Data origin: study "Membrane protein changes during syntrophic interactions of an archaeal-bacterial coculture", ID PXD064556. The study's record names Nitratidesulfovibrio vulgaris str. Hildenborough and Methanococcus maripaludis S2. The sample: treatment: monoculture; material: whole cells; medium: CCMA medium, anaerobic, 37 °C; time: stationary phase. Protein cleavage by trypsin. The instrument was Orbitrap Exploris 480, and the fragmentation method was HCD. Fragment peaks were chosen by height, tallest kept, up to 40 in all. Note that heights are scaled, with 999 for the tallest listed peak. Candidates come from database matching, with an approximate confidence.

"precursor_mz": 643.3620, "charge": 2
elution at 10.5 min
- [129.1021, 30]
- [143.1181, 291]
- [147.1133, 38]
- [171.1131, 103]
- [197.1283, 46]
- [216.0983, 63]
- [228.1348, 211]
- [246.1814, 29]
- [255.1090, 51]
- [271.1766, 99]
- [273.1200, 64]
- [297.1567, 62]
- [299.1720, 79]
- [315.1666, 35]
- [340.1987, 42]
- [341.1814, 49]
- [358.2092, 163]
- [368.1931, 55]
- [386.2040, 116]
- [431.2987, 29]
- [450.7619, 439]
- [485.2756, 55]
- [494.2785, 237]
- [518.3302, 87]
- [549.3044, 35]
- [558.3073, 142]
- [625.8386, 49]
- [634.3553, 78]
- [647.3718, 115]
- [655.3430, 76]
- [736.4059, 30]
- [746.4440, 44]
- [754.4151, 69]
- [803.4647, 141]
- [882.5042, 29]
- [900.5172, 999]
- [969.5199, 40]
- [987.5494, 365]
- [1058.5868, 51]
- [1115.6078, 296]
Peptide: GIGASPGVESGKVK
Confidence in the match: 0.99
Mods: none; Error: +4.4 ppm; Backbone bonds with an ion: 11 of 13; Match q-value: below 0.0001; Precursor neutral mass: 1284.709 Da
Assignments:
129.10	y1-H2O
143.12	a2
147.11	y1
171.11	b2
216.10	internal GAS
228.13	b3
246.18	y2
271.18	a4
299.17	b4
341.18	internal SPGV
358.21	a5
368.19	b5-H2O
386.20	b5
431.30	y4
450.76	y9++
485.28	y10-H2O++
494.28	y10++
518.33	y5
549.30	y12-H2O++
558.31	y12++
634.36	precursor-H2O++
647.37	y6
746.44	y7
803.46	y8
882.50	y9-H2O
900.52	y9
987.55	y10
1058.59	y11
1115.61	y12